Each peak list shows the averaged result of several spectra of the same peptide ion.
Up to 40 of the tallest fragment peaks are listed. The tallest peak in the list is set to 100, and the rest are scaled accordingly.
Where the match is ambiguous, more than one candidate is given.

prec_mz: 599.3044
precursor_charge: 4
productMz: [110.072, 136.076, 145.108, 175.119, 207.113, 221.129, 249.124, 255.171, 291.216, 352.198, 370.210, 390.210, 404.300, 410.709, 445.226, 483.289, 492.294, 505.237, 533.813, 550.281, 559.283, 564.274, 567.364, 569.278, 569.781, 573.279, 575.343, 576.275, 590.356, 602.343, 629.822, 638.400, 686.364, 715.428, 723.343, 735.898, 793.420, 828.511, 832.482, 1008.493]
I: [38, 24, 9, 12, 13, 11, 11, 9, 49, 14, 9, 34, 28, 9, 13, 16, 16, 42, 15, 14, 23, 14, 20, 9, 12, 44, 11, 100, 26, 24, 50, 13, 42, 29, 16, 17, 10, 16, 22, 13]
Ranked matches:
- [iTRAQ4plex]-SLFWENSHLLVNSFADNTR: secure, 99%
Mods: an iTRAQ 4-plex tag on the N-terminus; Elemental formula: C105[13C]3H160N29[15N]O32; Monoisotopic mass: 2393.1886 Da; Explained intensity: 50%; Residues the ladder does not order: S1-F3, W4-S7, N12-S13, N17-T18
Annotation: [(576.275, "y5"), (629.822, "b9^2"), (573.279, "b8^2"), (505.237, "y4"), (686.364, "b10^2"), (110.072, "Imm-H"), (390.210, "y3"), (735.898, "b11^2"), (723.343, "y6"), (492.294, "b3"), (564.274, "b8-18^2"), (1008.493, "b7"), (175.119, "y1"), (145.108, "tag ion")]

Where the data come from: Sample species: Plasmodium falciparum. Fragmentation = HCD.